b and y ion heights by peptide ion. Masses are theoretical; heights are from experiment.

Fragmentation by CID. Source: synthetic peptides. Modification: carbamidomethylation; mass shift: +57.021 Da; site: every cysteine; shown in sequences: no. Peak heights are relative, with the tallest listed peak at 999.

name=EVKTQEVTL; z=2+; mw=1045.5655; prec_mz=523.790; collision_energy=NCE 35
229.118:90 b2
233.150:779 y2
332.218:120 y3
357.213:20 b3
358.185:40 b6++
407.719:50 b7++
409.735:50 y7++
458.261:999 b4
459.269:230 y8++
461.261:100 y4
586.320:130 b5
589.319:20 y5
690.367:70 y6
715.362:70 b6
814.430:340 b7
818.462:190 y7
915.478:140 b8

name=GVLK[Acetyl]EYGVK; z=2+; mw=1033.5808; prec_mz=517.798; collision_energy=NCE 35
157.097:20 b2
246.181:20 y2
270.181:60 b3
303.203:90 y3
383.211:20 y6++
440.287:999 b4
466.266:90 y4
489.287:20 y8++
569.329:40 b5
595.309:210 y5
732.393:90 b6
765.414:280 y6
789.414:40 b7
878.498:210 y7
888.483:240 b8

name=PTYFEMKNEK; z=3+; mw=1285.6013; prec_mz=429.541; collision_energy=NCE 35
147.113:40 y1
199.108:70 b2
276.155:20 y2
325.171:779 y5++
362.171:30 b3
390.198:130 y3
463.226:100 y7++
506.234:20 b8++
509.239:70 b4
518.293:130 y4
544.758:809 y8++
570.755:70 b9++
595.282:999 y9++
638.282:190 b5
649.334:60 y5
769.323:30 b6
778.376:50 y6
897.417:20 b7
925.445:40 y7

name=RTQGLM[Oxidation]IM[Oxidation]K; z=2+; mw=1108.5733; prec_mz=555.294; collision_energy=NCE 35
258.156:125 b2
294.148:375 y2
352.181:375 b6++
386.215:125 b3
407.232:250 y3
408.723:250 b7++
443.236:125 b4
482.241:624 b8++
556.320:125 b5
703.356:749 b6
724.373:125 y6
816.440:999 b7
963.475:749 b8

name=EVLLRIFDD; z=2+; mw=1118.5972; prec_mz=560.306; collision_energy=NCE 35
229.118:173 b2
249.072:693 y2
342.202:107 b3
389.708:27 y6++
396.140:613 y3
436.274:53 b7++
446.250:413 y7++
455.286:80 b4
493.787:373 b8++
495.785:40 y8++
509.224:386 y4
611.388:186 b5
665.325:999 y5
724.472:253 b6
778.409:493 y6
871.540:519 b7
891.493:626 y7
986.567:53 b8

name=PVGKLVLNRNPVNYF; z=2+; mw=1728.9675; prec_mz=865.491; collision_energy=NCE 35
329.150:20 y2
382.245:80 b4
411.266:20 b8++
443.193:20 y3
495.329:60 b5
542.261:20 y4
546.338:70 b10++
594.397:170 b6
639.314:200 y5
644.398:170 b12++
701.420:320 b13++
707.481:140 b7
738.920:20 y12++
753.357:80 y6
767.430:170 y13++
782.952:999 b14++
816.965:80 y14++
821.524:90 b8
909.458:120 y7
977.625:140 b9
1023.501:220 y8
1091.668:440 b10
1136.585:300 y9
1188.721:20 b11
1235.653:200 y10
1287.790:150 b12
1348.737:130 y11
1401.833:20 b13
1533.854:20 y13

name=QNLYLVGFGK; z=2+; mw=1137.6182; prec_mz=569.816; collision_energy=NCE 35
204.134:87 y2
243.109:43 b2
351.203:43 y3
356.193:87 b3
408.224:999 y4
448.766:43 y8++
507.293:478 y5
620.377:521 y6
731.409:43 b6
783.440:391 y7
896.524:174 y8

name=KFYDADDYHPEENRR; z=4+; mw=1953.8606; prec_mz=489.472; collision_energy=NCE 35
175.119:30 y1
223.135:270 y3++
276.171:20 b2
287.656:70 y4++
313.153:140 b5++
367.513:999 y8+++
370.666:10 b6++
400.704:809 y6++
405.855:280 y9+++
428.180:10 b7++
439.234:70 b3
444.197:80 y10+++
445.263:30 y3
461.195:20 b11+++
467.876:210 y11+++
469.234:200 y7++
506.219:50 y12+++
542.223:20 b13+++
550.765:200 y8++
554.261:70 b4
560.573:200 y13+++
574.306:30 y4
578.241:90 b9++
594.257:20 b14+++
608.279:220 y9++
609.596:539 y14+++
625.298:30 b5
626.767:30 b10++
665.792:180 y10++
691.288:20 b11++
701.311:310 y11++
703.348:10 y5
740.325:60 b6
755.810:200 b12++
758.824:809 y12++
840.356:130 y13++
855.352:210 b7
1018.415:30 b8

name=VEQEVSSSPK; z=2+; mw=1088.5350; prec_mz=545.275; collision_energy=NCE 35
229.118:270 b2
244.166:120 y2
331.198:260 y3
357.177:150 b3
418.230:150 y4
431.219:480 y8++
486.219:160 b4
495.741:100 y9++
505.262:480 y5
585.288:230 b5
604.330:240 y6
672.320:70 b6
733.373:440 y7
759.352:80 b7
846.384:80 b8
861.431:999 y8
990.474:40 y9

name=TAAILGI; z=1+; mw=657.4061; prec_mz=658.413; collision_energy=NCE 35
244.129:140 b3
302.207:40 y3
357.213:480 b4
415.292:80 y4
470.297:999 b5
486.329:80 y5
527.319:480 b6

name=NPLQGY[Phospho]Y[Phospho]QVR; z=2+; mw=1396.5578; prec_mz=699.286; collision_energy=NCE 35
212.103:40 b2
274.187:20 y2
325.187:100 b3
402.246:10 y3
453.246:170 b4
473.167:60 y6++
510.267:20 b5
537.196:90 y7++
593.738:480 y8++
642.265:589 y9++
645.276:130 y4
753.297:30 b6
888.305:70 y5
945.327:999 y6
996.326:10 b7
1124.385:20 b8
1186.469:60 y8
1223.453:50 b9

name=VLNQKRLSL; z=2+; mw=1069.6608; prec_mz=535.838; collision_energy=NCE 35
213.160:130 b2
219.134:40 y2
244.663:10 y4++
308.711:20 y5++
327.203:50 b3
332.218:20 y3
370.232:50 b6++
372.740:90 y6++
426.774:100 b7++
429.761:999 y7++
455.261:60 b4
470.290:230 b8++
486.303:649 y8++
488.319:310 y4
583.356:20 b5
616.414:340 y5
739.457:80 b6
744.473:210 y6
852.541:30 b7
858.516:490 y7
971.600:10 y8

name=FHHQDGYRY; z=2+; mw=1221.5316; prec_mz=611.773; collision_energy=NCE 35
285.135:799 b2
338.182:30 y2
361.654:10 b6++
422.194:110 b3
443.186:10 b7++
469.709:450 y7++
501.246:30 y3
521.236:240 b8++
538.239:230 y8++
550.252:100 b4
558.267:290 y4
665.279:100 b5
673.294:90 y5
722.300:10 b6
801.353:270 y6
885.364:20 b7
938.411:999 y7

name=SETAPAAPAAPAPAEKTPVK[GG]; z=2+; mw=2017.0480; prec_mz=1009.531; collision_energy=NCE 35
360.224:10 y2
457.277:140 y3
486.219:10 b5
557.257:30 b6
558.325:30 y4
576.325:50 y10++
611.843:30 y11++
628.294:120 b7
647.362:20 y12++
686.420:40 y5
695.888:120 y13++
731.407:70 y14++
796.384:50 b9
815.462:579 y6
850.970:90 y17++
867.421:150 b10
879.457:20 b19++
886.499:20 y7
901.494:90 y18++
964.473:10 b11
983.552:180 y8
1035.510:40 b12
1054.589:30 y9
1151.642:629 y10
1203.600:10 b14
1222.679:120 y11
1293.716:30 y12
1332.643:30 b15
1390.769:999 y13
1460.738:30 b16
1461.806:90 y14
1532.843:20 y15
1561.786:100 b17
1629.896:50 y16
1757.907:90 b19